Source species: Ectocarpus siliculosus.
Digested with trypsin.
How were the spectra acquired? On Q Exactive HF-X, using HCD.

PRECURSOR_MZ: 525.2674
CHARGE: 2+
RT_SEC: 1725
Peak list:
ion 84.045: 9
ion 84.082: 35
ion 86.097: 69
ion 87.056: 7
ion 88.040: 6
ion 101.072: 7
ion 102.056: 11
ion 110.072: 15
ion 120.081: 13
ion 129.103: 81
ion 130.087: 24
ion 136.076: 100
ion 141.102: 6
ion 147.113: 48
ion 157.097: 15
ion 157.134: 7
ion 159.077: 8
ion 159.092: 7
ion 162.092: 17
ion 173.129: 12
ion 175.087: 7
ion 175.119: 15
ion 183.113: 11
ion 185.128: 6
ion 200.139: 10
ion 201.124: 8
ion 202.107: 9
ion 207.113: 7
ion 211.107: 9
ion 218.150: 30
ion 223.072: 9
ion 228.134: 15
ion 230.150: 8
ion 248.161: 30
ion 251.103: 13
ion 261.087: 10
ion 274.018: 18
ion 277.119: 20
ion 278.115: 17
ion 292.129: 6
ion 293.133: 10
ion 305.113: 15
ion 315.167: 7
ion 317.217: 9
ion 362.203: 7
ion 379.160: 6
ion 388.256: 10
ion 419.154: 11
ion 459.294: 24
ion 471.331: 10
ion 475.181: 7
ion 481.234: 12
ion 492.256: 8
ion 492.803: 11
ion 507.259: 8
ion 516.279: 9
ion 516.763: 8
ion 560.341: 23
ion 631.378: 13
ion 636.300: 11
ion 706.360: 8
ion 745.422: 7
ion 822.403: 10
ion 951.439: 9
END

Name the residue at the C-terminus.
Lysine, K.

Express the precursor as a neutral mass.
Applying (m/z − 1.00728) × 2 yields 1048.520 Da.

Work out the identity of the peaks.
y1 +K: 147.113
y5: 636.300
y7 +SV: 822.403
b2 +LN: 228.134
b3 +S: 315.167
y1-H2O: 129.103
y1-NH3: 130.087
b2-NH3: 211.107
a2: 200.139
K-NH3 immonium: 84.082
L/I immonium: 86.097
N immonium: 87.056
D immonium: 88.040

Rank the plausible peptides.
{"LNSVDNM[+15.9949]IK": "near certain, 99%"}

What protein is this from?
ABC transporter domain-containing protein (Esi_0090_0064, D8LTY8), residues 558 to 566.

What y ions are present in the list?
y1, y5 and y7.